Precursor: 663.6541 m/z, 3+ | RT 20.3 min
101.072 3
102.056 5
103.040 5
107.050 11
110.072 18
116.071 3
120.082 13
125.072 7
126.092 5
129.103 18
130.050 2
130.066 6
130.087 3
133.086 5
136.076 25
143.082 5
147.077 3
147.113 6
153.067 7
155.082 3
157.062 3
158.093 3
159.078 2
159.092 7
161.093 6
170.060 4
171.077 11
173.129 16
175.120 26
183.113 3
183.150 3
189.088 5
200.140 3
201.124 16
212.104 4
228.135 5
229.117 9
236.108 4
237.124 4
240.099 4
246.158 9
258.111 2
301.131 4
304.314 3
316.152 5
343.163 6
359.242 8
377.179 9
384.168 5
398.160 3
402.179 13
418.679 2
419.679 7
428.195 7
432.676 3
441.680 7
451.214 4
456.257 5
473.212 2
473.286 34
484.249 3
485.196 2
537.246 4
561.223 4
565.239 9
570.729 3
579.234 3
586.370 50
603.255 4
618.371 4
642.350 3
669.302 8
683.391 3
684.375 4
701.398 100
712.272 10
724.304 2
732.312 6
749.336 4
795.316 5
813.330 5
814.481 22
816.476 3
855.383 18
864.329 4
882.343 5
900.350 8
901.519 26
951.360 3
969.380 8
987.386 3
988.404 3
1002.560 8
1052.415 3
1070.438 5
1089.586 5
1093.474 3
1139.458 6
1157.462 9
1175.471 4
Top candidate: YTHYM(ox)TSSTSIDLNLAR (0.99)
PTMs: oxidation on M5
Formula: C85H133N23O30S
Error: +4.8 ppm
Share of listed intensity explained: 68%
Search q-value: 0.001
Stretches of unproven order: Y1-H3
Matched peaks: y1 +R (175.120); y2 +A (246.158); y3 +L (359.242); y4 +N (473.286); y5 +L (586.370); y6 +D (701.398); y7 +I (814.481); y8 +S (901.519); y9 +T (1002.560); y10 +S (1089.586); b3 +YTH (402.179); b4 +Y (565.239); b5 +M(ox) (712.272); b6 +T (813.330); b7 +S (900.350); b8 +S (987.386); b10 +TS (1175.471); y1-NH3 (158.093); y4-NH3 (456.257); y6-H2O (683.391); y6-NH3 (684.375); b3-H2O (384.168); b6-CH4SO (749.336); b6-H2O (795.316); b6-H2O^2 (398.160); b7-H2O (882.343); b7-H2O^2 (441.680); b8-H2O (969.380); b8-H2O^2 (485.196); b9-H2O (1070.438); b10-H2O (1157.462); b10-H2O^2 (579.234); a2 (237.124); a4 (537.246); int TS-CO (161.093); int TS-H2O (171.077); int SI-CO (173.129); int SI-H2O (183.113); int TS (189.088); int LN-CO (200.140); int SI (201.124); int LN (228.135); int ID (229.117); int HY (301.131); int SID (316.152); int DLN (343.163); immonium H (110.072); immonium Y (136.076); b8 M+1 (988.404)

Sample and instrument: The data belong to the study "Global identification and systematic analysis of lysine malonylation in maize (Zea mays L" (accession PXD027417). The material is from Zea mays. Sample conditions: strain: Qingnong-11; material: young leaves; time: four-leaf stage; setting: greenhouse, 25 °C; extract: anti-malonyllysine antibody enrichment of tryptic peptides. The digesting enzyme was trypsin. Peptides were fragmented with HCD and the spectra were recorded on Q Exactive Plus.